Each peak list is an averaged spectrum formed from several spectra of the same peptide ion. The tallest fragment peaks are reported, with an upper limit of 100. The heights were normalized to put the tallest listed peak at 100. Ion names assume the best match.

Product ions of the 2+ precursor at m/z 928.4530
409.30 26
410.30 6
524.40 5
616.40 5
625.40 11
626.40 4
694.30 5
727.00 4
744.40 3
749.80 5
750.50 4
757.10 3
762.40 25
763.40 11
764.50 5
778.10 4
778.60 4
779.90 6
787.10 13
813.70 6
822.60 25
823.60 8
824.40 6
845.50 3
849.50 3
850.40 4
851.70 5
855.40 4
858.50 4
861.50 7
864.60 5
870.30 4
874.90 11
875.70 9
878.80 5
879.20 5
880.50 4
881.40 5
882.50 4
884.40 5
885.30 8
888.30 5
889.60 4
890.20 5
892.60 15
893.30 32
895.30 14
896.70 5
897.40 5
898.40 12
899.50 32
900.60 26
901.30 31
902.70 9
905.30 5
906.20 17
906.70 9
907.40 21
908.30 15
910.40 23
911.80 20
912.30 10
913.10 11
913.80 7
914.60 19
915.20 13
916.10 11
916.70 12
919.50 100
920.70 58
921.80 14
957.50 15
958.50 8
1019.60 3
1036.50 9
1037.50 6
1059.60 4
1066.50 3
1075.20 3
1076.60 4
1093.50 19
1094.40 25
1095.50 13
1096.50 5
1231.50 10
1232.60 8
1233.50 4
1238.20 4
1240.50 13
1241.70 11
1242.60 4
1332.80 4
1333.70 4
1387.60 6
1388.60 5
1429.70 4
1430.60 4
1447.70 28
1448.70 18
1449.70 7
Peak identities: {"y(3)": 409.30, "y(4)": 524.40, "y(5)": 625.40, "y(6)": 762.40, "y(7)": 899.50, "y(8)": 1036.50, "y(9)": 1093.50, "y(10)": 1240.50, "y(11)": 1387.60, "y(11)++": 694.30, "y(13)++": 787.10, "y(14)++": 822.60, "b(6)": 616.40, "b(7)": 763.40, "b(9)": 957.50, "b(11)": 1231.50, "b(12)": 1332.80, "b(13)": 1447.70, "y(6)-H2O": 744.40, "y(7)-H2O": 881.40, "b(10)-H2O": 1076.60, "b(13)-H2O": 1429.70, "b(13)-NH3": 1430.60, "precursor-H2O++": 919.50, "y(3) M+1": 410.30, "y(5) M+1": 626.40, "b(7) M+1": 764.50, "b(9) M+1": 958.50, "y(8) M+1": 1037.50, "b(11) M+1": 1232.60, "y(10) M+1": 1241.70, "b(12) M+1": 1333.70, "y(11) M+1": 1388.60, "b(13) M+1": 1448.70}
Suggested sequence: VIAGQFFGHHHTDSFR
Probability: 0.99
Formula: C85H118N26O22 | Share of listed intensity explained: 41% | Order not fixed by the main ion series: V1-I2, G4-Q5, S14-R16

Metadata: The sample was sourced from Rattus norvegicus. Fragment ions were generated by CID. MS2 resolution: low (0.5 m/z tolerance).